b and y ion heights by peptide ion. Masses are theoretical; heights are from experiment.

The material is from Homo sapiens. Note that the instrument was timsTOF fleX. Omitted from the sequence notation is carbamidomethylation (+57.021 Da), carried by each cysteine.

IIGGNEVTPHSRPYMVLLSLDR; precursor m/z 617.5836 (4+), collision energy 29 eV
(490.2620 433)(y4) (603.3461 575)(y5)
(681.8818 530)(y11++) (716.4301 354)(y6)
(725.3978 946)(y12++) (793.9272 628)(y13++)
(815.4985 239)(y7) (826.9143 362)(b15++)
(842.4536 521)(y14++) (876.4485 999)(b16++)
(892.9774 336)(y15++) (942.5117 610)(y16++)
(1007.0330 849)(y17++) (1121.0759 106)(y20++)

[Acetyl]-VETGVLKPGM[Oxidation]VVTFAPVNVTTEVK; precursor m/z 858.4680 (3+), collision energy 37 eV
(375.2238 264)(y3) (476.2715 700)(y4)
(493.7795 822)(y9++) (529.2980 471)(y10++)
(535.7812 316)(b10++) (577.3192 389)(y5)
(585.3154 264)(b11++) (602.8323 311)(y11++)
(634.8496 575)(b12++) (676.3876 138)(y6)
(685.3734 999)(b13++) (702.8903 333)(y13++)
(752.4245 402)(y14++) (758.9077 329)(b14++)
(769.4454 216)(b7) (790.4305 290)(y7)
(794.4262 350)(b15++) (866.4982 147)(b8)
(889.4989 173)(y8) (892.4868 221)(b17++)
(923.5197 221)(b9) (949.5082 138)(b18++)
(986.5517 852)(y9) (999.0424 394)(b19++)
(1049.5663 411)(b20++) (1057.5887 454)(y10)
(1070.5551 195)(b10) (1101.6138 48)(y21++)
(1169.6235 320)(b11) (1204.6572 182)(y11)
(1216.6589 43)(y23++) (1268.6919 108)(b12)
(1305.7050 69)(y12) (1369.7396 117)(b13)
(1404.7733 298)(y13) (1587.8451 182)(b15)

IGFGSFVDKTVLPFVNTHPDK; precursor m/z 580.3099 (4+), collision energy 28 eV
(359.1925 593)(y3) (405.7089 414)(y7++)
(496.2514 520)(y4) (526.7742 999)(b10++)
(527.7695 658)(y9++) (576.3084 585)(b11++)
(584.3115 569)(y10++) (597.2991 447)(y5)
(681.3768 560)(b13++) (684.3695 617)(y12++)
(711.3420 804)(y6) (810.4105 520)(y7)
(823.3985 366)(b8) (928.9989 512)(y16++)
(957.4789 463)(y8) (1001.0256 820)(y18++)
(1054.5316 430)(y9) (1151.6095 179)(b11)
(1167.6157 292)(y10) (1266.6841 455)(y11)
(1367.7318 227)(y12)

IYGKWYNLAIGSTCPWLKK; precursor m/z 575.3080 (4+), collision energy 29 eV
(275.2078 912)(y2) (538.7815 999)(y9++)
(595.3235 644)(y10++) (648.3504 355)(b5)
(671.4239 492)(y5) (811.4138 840)(b6)
(831.4545 434)(y6) (925.4567 463)(b7)
(932.5023 246)(y7) (1019.5342 297)(y8)
(1076.5558 362)(y9) (1076.5560 80)(b18++)
(1260.6769 528)(y11)